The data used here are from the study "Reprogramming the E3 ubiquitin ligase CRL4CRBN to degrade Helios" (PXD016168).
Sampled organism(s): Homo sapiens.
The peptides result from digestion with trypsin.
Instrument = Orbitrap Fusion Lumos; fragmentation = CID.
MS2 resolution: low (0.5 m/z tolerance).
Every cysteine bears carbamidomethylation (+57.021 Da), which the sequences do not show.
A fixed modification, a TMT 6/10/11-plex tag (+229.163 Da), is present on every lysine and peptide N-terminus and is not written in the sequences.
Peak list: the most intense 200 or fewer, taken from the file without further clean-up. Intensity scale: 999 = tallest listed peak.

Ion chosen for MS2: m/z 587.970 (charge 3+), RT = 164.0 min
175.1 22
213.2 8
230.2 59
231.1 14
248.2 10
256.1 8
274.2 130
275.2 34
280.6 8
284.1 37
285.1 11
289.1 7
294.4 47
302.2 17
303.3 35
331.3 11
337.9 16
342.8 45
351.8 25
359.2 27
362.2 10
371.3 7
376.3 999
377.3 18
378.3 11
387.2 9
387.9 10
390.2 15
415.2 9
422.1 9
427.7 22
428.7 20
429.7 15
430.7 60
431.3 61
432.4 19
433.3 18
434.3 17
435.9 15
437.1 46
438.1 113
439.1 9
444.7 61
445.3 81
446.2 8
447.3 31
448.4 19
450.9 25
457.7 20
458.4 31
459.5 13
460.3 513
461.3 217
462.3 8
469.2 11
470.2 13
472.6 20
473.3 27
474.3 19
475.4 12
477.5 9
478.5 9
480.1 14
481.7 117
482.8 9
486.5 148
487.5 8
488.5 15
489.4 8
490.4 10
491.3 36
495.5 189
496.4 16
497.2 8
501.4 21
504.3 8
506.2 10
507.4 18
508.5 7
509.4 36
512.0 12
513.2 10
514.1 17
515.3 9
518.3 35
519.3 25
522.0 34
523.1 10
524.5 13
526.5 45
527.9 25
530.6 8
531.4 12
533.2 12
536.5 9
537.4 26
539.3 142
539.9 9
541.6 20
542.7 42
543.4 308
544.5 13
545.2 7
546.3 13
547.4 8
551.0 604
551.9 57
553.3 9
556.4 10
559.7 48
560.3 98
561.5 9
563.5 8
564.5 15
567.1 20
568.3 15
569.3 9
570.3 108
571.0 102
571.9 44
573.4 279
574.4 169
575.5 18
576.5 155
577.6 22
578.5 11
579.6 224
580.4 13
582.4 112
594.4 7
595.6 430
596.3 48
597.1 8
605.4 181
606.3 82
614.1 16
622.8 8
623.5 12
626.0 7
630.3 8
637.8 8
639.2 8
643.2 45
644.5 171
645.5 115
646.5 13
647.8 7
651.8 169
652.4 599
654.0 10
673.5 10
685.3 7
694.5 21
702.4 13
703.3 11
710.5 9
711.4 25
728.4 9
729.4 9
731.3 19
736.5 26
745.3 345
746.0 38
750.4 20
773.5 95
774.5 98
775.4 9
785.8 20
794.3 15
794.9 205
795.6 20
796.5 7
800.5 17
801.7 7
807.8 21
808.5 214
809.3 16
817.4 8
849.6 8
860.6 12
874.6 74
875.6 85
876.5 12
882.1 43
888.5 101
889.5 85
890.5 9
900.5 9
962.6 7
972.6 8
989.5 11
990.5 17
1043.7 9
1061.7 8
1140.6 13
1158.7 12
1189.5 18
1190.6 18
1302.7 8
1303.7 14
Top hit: CQSPWTEALWVR
Posterior probability: 99%
PTMs: only the fixed ones | Calculated mass: 1760.8871 Da | Explained intensity: 39% | Taxon: Homo sapiens | Precursor neutral mass: 1760.888 Da
Peak labels:
y1	175.1
y2	274.2
y7(2+)	438.1
y3	460.3
y3 isotope	461.3
b6-H2O(2+)	486.5
b6(2+)	495.5
b2	518.3
b7-H2O(2+)	551.0
y4	573.4
y9(2+)	579.6
prec-H2O(3+)	582.4
b8(2+)	595.6
b3	605.4
b3 isotope	606.3
y5	644.5
b9(2+)	651.8
b10(2+)	745.3
y6	773.5
y7	874.6
b5	888.5